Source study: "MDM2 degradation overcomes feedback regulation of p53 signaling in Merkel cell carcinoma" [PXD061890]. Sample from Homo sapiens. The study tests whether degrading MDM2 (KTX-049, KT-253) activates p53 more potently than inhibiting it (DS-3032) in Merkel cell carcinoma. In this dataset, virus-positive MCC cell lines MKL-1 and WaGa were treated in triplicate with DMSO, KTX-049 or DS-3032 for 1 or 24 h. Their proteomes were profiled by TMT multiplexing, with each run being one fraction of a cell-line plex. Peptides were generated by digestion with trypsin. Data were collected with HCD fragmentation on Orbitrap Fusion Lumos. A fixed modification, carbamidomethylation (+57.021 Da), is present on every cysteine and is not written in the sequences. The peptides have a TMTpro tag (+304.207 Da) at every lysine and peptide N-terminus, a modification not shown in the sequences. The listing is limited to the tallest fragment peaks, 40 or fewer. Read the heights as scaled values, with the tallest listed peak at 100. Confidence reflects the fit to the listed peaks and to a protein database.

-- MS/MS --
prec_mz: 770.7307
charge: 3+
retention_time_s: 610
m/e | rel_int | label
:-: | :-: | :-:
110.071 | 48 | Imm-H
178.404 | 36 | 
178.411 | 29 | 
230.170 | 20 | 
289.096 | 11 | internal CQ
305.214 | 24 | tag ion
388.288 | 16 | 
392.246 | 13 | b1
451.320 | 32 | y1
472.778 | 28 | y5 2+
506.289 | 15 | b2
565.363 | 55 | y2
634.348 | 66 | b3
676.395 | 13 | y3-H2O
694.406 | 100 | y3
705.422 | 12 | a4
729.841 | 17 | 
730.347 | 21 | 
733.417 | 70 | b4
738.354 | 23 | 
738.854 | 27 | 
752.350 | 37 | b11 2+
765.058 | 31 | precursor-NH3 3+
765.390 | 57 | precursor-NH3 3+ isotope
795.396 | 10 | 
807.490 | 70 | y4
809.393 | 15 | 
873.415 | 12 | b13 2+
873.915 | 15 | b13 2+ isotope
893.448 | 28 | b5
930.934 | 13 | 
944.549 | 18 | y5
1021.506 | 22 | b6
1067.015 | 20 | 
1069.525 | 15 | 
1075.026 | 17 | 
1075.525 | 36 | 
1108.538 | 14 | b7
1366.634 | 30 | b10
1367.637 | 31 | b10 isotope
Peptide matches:
- SNQVCQSSGNHLENK - firm, 99%
Mods: only the fixed ones
Elemental formula: C82[13C]14H158N26[15N]4O33S
Calculated monoisotopic mass: 2309.1679 Da
Error: +1.0 ppm
Bonds covered: 12 of 14
Source protein: Centriolar coiled-coil protein of 110 kDa (CCP110, O43303)
Organism: Homo sapiens
Order taken from the database: S8-N10